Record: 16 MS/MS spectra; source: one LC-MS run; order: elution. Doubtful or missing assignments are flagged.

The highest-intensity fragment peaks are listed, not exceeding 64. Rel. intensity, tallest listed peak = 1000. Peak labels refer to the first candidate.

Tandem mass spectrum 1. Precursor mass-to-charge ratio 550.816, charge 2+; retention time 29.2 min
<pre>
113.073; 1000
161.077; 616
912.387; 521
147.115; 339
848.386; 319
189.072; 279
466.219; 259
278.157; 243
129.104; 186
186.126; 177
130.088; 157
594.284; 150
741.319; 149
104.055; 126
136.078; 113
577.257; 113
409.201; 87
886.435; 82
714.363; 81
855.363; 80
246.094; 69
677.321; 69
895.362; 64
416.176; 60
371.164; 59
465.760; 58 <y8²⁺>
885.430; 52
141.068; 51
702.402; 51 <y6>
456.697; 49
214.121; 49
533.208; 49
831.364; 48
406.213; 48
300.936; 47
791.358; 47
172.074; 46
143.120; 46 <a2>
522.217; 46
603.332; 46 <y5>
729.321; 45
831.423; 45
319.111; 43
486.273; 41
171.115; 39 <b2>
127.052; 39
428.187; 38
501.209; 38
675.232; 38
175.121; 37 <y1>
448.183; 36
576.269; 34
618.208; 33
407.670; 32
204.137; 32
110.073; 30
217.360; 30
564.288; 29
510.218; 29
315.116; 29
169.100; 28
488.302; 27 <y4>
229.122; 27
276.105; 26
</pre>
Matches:
* GLVEVDKQGR | 90%
Elemental formula: C46H81N15O16 | Theoretical neutral mass: 1099.5986 Da | Precursor neutral mass: 1099.617 Da

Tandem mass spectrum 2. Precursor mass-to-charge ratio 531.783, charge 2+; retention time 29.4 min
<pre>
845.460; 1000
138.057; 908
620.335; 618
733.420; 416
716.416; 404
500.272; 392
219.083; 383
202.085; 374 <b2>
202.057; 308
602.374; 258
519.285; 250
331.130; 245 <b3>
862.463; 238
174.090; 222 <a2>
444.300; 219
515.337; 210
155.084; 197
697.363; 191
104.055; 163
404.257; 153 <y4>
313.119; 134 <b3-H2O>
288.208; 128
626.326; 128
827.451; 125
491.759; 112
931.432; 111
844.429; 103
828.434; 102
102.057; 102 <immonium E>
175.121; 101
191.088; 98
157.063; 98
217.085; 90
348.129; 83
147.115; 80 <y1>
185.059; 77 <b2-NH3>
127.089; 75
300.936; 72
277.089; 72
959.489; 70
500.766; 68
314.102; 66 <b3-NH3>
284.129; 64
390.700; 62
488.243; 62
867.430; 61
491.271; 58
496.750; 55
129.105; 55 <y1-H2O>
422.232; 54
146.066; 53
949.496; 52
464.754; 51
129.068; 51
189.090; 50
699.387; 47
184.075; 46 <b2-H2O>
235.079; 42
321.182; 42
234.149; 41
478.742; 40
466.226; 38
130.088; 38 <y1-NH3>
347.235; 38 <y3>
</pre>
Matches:
* NSEITNGSIK | 98%
Elemental formula: C43H75N13O18 | Theoretical neutral mass: 1061.5353 Da | Precursor neutral mass: 1061.551 Da
Probably co-isolated: AM(ox)ENSAGVLR (2+, m/z 532.27): 175.121: y1 | 219.083: b2 | 288.208: y2 | 348.129: b3 | 444.300: y4 | 515.337: y5 | 602.374: y6 | 716.416: y7 | 845.460: y8

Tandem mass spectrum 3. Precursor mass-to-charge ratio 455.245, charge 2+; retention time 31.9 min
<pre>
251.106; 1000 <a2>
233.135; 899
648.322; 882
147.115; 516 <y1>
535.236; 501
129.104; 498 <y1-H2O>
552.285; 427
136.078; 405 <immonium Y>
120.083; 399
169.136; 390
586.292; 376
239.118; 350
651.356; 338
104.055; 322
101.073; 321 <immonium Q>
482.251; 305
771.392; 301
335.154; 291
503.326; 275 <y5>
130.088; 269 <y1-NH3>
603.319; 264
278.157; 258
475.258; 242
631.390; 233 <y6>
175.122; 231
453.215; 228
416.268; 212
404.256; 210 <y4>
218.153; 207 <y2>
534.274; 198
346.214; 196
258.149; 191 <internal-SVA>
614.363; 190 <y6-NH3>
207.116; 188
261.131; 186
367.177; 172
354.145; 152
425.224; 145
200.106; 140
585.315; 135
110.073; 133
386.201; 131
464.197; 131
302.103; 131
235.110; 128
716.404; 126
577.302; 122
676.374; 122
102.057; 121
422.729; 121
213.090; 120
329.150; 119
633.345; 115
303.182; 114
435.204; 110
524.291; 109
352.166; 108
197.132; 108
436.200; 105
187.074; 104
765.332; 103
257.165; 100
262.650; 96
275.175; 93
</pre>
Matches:
* DYQVSVAK | 98%
Elemental formula: C40H64N10O14 | Theoretical neutral mass: 908.4603 Da | Precursor neutral mass: 908.475 Da
Probably co-isolated: TNHVVVIQEAQK (3+, m/z 455.93): 275.175: y2 | 346.214: y3 | 475.258: y4 | 603.319: y5 | 716.404: y6

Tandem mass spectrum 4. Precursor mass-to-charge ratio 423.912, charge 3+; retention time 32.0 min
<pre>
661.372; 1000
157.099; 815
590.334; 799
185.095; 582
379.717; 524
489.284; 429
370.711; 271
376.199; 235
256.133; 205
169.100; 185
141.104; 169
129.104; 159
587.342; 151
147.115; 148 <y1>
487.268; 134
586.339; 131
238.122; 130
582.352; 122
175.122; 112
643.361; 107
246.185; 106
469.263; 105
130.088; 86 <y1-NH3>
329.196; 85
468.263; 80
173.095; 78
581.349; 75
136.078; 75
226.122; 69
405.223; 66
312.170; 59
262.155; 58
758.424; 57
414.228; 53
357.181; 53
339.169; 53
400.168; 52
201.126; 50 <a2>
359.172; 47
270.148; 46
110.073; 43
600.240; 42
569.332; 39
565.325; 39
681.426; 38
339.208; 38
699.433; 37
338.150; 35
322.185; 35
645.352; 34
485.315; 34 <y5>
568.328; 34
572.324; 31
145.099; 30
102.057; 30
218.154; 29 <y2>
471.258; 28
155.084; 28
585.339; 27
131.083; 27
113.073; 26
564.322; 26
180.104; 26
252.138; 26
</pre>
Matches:
* VEEGELKGPIAK | 90%
Elemental formula: C56H96N14O19 | Theoretical neutral mass: 1268.6976 Da | Precursor neutral mass: 1268.714 Da

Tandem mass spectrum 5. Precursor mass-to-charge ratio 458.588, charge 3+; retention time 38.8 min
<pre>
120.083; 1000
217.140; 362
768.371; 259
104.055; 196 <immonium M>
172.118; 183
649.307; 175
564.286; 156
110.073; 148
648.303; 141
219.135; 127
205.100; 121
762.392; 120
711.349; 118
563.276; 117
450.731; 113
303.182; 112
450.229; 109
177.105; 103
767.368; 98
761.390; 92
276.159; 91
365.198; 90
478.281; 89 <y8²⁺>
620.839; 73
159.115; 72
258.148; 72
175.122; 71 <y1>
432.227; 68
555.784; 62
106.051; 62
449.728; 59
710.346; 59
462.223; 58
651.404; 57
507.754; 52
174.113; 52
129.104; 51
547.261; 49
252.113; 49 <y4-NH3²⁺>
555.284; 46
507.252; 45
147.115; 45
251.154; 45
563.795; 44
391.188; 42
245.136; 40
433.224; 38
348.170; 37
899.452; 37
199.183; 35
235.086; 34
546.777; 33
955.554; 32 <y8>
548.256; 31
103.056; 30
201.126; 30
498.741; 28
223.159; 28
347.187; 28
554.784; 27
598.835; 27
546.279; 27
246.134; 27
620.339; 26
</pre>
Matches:
* IASM(ox)PPLKDVMR | 55%
Precursor neutral mass: 1372.742 Da

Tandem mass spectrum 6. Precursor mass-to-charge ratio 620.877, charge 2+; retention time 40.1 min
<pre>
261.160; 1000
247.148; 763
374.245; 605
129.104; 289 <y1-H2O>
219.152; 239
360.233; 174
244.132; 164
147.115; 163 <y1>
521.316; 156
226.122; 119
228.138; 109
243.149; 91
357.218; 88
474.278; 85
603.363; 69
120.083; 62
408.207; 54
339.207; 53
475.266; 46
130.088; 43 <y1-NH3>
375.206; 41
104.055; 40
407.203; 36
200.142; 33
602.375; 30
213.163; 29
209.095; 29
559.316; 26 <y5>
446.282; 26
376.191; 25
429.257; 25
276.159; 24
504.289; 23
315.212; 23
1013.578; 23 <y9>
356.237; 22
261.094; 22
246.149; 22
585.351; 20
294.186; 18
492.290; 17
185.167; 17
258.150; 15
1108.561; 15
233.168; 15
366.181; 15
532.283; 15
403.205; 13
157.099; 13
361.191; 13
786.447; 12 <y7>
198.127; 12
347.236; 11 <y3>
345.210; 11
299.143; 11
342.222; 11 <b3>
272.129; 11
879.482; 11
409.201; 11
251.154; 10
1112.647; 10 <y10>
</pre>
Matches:
* KVNIQVPDSIK | 90%
Elemental formula: C55H97N15O17 | Theoretical neutral mass: 1239.7187 Da | Precursor neutral mass: 1239.739 Da

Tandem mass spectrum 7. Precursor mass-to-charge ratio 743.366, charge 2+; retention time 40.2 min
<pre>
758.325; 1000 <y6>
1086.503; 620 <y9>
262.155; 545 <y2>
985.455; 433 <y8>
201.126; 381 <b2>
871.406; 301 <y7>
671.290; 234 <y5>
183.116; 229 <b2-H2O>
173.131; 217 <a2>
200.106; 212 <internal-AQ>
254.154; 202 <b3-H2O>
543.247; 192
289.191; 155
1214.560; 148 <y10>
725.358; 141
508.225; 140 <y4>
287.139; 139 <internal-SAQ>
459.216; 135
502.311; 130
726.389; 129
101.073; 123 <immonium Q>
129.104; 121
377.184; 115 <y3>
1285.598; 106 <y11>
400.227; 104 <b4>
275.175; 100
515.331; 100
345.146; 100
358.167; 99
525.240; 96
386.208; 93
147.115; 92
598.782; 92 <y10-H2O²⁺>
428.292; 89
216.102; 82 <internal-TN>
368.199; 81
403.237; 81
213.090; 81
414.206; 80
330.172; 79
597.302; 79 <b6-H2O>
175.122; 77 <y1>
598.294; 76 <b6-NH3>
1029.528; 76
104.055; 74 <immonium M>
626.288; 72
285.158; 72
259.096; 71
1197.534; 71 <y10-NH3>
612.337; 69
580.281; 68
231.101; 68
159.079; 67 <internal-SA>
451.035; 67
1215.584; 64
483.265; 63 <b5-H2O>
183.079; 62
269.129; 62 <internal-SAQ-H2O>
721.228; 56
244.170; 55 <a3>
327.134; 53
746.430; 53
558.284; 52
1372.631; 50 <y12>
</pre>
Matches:
* LSAQTNISYMDSR | 99%
Elemental formula: C61H100N18O23S | Theoretical neutral mass: 1484.6929 Da | Precursor neutral mass: 1484.717 Da

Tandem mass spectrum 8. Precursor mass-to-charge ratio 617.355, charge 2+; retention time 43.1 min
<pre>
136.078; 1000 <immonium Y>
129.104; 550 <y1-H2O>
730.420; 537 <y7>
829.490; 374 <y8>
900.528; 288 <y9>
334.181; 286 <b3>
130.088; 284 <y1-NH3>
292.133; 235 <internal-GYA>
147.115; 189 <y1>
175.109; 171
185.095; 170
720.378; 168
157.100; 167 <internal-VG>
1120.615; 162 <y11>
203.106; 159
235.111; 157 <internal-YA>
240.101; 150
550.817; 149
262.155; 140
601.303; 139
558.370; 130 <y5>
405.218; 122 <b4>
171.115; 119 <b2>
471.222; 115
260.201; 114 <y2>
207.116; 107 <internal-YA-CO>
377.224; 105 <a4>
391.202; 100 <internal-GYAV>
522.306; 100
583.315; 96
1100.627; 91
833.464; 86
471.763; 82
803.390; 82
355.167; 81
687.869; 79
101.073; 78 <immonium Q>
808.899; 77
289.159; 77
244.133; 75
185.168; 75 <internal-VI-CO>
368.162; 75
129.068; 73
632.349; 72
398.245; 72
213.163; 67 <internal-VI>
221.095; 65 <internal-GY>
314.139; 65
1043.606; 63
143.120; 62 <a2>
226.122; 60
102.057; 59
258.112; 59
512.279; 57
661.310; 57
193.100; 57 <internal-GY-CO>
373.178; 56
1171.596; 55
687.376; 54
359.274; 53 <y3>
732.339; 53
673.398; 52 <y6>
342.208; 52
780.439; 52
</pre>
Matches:
* IGYAVGDAQVIK | 99%
Elemental formula: C56H92N14O17 | Theoretical neutral mass: 1232.6765 Da | Precursor neutral mass: 1232.695 Da

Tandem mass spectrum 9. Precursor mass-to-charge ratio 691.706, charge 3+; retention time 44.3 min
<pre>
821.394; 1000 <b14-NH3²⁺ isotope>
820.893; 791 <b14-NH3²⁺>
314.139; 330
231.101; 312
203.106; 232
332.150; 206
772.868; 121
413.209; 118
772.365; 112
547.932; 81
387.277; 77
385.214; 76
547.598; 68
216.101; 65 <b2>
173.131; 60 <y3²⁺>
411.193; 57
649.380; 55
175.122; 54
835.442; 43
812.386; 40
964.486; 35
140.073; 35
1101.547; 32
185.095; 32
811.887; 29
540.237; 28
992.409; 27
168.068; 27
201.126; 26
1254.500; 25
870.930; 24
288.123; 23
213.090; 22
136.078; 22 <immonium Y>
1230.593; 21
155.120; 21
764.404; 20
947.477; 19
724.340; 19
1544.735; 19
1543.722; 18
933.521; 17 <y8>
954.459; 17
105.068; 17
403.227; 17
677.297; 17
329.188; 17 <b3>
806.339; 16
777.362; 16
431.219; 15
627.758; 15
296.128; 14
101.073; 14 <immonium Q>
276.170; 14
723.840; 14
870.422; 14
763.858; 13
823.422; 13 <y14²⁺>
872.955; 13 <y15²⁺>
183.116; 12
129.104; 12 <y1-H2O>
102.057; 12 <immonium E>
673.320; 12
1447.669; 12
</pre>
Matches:
* SQIVM(ox)SELVHPEYQAVVK | 90%
Elemental formula: C92H149N23O29S | Theoretical neutral mass: 2072.0612 Da | Precursor neutral mass: 2072.096 Da
Probably co-isolated: TETVPPTDEHEADFDIVR (3+, m/z 691.00): 175.122: y1 | 231.101: b2 | 332.150: b3 | 387.277: y3 | 431.219: b4 | 649.380: y5 | 764.404: y6 | 835.442: y7 | 964.486: y8 | 1101.547: y9 | 1230.593: y10 | 1543.722: y13

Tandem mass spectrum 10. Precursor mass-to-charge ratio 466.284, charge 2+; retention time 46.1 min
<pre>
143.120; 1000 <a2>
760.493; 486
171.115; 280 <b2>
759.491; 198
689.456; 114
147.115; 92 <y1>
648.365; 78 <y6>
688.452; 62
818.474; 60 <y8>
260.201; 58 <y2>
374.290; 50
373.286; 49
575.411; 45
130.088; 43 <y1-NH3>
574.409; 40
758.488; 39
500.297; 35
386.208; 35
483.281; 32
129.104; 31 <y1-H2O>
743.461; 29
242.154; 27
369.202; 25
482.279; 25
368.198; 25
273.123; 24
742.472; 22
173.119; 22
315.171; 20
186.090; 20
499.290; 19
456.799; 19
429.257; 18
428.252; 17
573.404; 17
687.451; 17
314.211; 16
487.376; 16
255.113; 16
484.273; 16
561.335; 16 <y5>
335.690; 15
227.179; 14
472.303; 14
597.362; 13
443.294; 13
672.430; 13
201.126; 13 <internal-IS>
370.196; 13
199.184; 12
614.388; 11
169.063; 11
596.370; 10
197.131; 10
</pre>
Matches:
* LGISVDSLK | 98%
Elemental formula: C41H74N10O14 | Theoretical neutral mass: 930.5386 Da | Precursor neutral mass: 930.553 Da

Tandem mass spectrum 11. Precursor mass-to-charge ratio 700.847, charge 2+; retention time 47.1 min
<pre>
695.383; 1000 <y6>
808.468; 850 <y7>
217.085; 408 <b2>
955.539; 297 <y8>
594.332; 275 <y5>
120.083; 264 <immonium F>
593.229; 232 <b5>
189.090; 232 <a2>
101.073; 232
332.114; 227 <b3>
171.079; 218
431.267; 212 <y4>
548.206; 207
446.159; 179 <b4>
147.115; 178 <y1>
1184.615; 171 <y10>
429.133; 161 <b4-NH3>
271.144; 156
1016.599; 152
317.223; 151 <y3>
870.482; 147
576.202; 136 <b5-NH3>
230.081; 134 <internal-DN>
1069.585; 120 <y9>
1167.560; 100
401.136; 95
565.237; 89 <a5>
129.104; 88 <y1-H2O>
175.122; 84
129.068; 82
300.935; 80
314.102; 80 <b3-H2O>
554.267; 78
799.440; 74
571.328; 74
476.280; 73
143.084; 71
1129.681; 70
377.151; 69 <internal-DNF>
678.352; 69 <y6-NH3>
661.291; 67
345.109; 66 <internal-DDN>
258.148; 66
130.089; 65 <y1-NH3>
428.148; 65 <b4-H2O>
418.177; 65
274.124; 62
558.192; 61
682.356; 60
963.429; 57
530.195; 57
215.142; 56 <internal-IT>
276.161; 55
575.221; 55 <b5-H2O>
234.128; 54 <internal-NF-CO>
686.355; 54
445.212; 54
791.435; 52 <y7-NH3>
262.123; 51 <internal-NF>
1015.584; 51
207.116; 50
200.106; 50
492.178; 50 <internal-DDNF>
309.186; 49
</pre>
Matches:
* TDDNFITYNGLK | 99%
Elemental formula: C62H93N15O22 | Theoretical neutral mass: 1399.6620 Da | Precursor neutral mass: 1399.679 Da
Probably co-isolated: SGIC(cam)IAIDGPAAAGK (2+, m/z 700.87): 258.148: b3 | 571.328: y7 | 686.355: y8 | 799.440: y9 | 870.482: y10

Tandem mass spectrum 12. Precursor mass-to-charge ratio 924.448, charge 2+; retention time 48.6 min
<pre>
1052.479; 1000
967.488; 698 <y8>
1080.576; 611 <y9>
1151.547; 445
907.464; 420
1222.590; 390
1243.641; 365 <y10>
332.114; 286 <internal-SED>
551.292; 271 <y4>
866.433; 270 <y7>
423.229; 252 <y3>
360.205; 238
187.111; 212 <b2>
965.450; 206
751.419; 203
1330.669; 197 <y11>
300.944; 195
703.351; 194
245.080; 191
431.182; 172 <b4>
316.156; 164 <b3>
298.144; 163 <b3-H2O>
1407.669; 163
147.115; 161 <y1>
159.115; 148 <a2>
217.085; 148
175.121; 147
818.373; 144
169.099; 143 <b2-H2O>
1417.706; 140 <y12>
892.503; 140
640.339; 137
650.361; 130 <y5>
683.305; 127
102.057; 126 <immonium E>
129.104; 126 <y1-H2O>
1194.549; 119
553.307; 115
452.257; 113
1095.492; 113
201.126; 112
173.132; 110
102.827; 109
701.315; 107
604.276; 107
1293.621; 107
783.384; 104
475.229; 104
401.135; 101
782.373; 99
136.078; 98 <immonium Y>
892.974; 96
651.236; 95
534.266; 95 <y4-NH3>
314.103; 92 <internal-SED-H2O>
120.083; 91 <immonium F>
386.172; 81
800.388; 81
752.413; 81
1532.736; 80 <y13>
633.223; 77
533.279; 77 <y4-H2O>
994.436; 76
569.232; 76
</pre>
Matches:
* VSEDSSYLTDTVQFEK | 99%
Elemental formula: C80H122N18O32 | Theoretical neutral mass: 1846.8473 Da | Precursor neutral mass: 1846.881 Da

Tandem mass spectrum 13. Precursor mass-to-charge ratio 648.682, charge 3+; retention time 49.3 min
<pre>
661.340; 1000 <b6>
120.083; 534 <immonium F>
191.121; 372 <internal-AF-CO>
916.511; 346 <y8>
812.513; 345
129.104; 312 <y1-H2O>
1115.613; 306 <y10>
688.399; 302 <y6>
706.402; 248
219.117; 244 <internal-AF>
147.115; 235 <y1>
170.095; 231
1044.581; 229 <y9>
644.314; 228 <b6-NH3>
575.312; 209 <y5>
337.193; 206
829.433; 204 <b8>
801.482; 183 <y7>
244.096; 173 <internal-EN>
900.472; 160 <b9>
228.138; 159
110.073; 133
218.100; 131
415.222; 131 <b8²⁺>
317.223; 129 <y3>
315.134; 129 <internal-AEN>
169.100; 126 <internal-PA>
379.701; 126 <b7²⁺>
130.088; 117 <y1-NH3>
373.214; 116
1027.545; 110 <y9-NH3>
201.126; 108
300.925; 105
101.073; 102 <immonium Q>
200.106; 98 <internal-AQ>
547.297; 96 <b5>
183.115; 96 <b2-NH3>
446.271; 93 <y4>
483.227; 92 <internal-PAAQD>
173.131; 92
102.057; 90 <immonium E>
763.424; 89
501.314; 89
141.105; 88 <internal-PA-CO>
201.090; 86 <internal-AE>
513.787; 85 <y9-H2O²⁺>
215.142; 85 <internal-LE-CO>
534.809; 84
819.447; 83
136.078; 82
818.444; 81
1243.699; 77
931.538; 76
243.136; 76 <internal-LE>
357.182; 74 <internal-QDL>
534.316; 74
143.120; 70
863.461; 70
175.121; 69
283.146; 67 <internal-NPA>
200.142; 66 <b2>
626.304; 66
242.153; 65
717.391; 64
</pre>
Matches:
* KAFAENPAAQDLLEEGIK | 99%
Elemental formula: C86H138N22O29 | Theoretical neutral mass: 1943.0000 Da | Precursor neutral mass: 1943.024 Da

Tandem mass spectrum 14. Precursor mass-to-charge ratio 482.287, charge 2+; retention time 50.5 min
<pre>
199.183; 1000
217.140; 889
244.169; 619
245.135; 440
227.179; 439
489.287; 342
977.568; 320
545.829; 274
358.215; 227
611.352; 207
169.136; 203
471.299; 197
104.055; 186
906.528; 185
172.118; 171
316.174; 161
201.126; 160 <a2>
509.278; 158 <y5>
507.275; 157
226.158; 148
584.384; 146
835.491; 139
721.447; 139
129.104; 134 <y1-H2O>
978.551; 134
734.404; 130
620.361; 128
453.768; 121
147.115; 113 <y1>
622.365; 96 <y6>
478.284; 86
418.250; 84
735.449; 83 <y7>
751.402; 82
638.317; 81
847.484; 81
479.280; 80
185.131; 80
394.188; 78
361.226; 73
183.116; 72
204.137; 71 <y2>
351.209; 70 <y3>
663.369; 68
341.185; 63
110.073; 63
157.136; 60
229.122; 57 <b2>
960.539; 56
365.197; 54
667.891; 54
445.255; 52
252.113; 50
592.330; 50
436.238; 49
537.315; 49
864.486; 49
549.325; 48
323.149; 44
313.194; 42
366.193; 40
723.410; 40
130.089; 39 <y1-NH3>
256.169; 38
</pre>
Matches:
* EVLLSAFGK | 90%
Elemental formula: C45H74N10O13 | Theoretical neutral mass: 962.5437 Da | Precursor neutral mass: 962.559 Da

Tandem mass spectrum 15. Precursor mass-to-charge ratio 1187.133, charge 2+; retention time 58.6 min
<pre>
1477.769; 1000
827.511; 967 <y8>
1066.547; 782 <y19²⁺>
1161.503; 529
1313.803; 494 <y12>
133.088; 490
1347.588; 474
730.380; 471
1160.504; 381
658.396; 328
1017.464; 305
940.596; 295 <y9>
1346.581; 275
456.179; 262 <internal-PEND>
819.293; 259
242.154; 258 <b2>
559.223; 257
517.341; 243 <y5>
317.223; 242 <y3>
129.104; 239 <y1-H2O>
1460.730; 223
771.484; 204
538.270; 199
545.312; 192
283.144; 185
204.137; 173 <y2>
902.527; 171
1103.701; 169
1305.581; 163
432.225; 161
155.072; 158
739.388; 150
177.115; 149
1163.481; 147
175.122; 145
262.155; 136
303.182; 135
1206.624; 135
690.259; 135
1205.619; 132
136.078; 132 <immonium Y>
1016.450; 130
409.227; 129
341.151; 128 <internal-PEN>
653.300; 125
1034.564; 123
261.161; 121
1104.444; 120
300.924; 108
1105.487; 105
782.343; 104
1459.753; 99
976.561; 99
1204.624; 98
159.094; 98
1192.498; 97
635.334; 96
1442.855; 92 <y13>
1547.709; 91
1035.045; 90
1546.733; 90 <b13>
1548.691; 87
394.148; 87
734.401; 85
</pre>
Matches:
* LQPENDSM(ox)EPIYLPNVSILGK | 90%
Elemental formula: C105H169N25O35S | Theoretical neutral mass: 2372.1934 Da | Precursor neutral mass: 2372.251 Da

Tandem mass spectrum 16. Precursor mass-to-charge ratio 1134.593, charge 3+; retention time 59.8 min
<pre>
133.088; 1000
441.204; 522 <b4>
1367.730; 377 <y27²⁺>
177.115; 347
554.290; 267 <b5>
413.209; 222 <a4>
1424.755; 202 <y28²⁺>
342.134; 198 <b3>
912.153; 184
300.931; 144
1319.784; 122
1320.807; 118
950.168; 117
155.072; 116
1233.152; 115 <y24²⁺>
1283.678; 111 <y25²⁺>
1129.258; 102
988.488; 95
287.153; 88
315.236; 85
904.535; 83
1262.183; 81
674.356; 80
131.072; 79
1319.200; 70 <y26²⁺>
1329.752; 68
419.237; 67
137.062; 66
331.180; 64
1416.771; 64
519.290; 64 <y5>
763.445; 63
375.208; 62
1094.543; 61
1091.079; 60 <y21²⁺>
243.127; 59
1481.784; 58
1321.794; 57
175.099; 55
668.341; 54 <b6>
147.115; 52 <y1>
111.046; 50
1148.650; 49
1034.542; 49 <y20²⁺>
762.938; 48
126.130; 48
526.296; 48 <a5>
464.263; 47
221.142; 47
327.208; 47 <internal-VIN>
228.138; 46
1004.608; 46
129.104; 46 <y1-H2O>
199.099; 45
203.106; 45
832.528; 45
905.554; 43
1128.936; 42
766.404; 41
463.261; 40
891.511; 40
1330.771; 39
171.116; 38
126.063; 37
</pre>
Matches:
* (pyro)-QTEVINPATGQVIAHVANAGEKETEQAITAAEK | 90%
Elemental formula: C145H237N41O53 | Theoretical neutral mass: 3400.7110 Da | Precursor neutral mass: 3400.757 Da

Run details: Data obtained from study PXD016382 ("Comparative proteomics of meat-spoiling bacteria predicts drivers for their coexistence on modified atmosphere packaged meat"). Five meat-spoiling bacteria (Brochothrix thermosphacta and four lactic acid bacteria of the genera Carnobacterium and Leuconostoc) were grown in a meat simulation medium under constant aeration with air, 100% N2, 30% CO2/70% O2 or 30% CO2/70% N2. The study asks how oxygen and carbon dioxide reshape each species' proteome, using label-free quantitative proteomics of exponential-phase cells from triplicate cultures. Sample conditions: material: bacterial cells; medium: meat simulation medium; time: exponential growth phase. The proteins had been digested by trypsin. Spectra were recorded on Q Exactive HF-X using HCD fragmentation.